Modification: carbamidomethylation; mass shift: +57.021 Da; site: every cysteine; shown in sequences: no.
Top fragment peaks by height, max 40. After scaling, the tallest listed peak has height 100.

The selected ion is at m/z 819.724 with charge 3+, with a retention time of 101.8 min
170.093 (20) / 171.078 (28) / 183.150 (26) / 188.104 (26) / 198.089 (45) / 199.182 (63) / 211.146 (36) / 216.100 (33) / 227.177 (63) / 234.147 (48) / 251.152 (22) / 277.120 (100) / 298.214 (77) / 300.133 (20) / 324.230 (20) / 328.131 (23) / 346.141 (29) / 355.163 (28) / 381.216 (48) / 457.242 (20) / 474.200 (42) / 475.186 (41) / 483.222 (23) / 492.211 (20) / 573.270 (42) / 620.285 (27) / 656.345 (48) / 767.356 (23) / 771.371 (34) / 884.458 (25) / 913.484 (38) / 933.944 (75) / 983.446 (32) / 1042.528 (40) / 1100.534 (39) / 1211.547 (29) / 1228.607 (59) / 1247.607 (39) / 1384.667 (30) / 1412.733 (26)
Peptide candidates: {"QSFEVPEQQHFTDLDFQFSK": "99%"}
Modifications: none
Chemical formula: C112H157N27O36
Monoisotopic mass: 2456.1285 Da
Explained intensity: 57%
Source protein: Egg-specific protein (693022, Q17219)
Location: 522-541
Precursor neutral mass: 2456.150 Da
Order taken from the database: Q1-S2, F3-E4, P6-Q9, T12-D13, F16-Q17, S19-K20
Fragment assignments:
188.104 a2
198.089 b2-H2O
216.100 b2
234.147 y2
277.120 FE internal
346.141 b3-NH3
355.163 PEQ internal
381.216 y3
474.200 b4-H2O
475.186 b4-NH3
483.222 PEQQ internal
492.211 b4
573.270 b5-H2O
620.285 PEQQH internal
656.345 y5
767.356 PEQQHF internal
771.371 y6
884.458 y7
933.944 y15²⁺
1100.534 y9
1247.607 y10
1384.667 y11

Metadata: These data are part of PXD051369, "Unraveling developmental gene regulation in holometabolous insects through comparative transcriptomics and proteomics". The sample comes from Bombyx mori. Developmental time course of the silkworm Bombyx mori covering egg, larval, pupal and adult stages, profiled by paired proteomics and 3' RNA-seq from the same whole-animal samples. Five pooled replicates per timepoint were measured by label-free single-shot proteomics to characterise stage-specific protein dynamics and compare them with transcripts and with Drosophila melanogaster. Conditions of this sample: material: whole animal; time: egg, freshly laid (white); stage: egg. Digestion of the proteins employed trypsin. Instrument used: Orbitrap Exploris 480. Fragmentation used: HCD.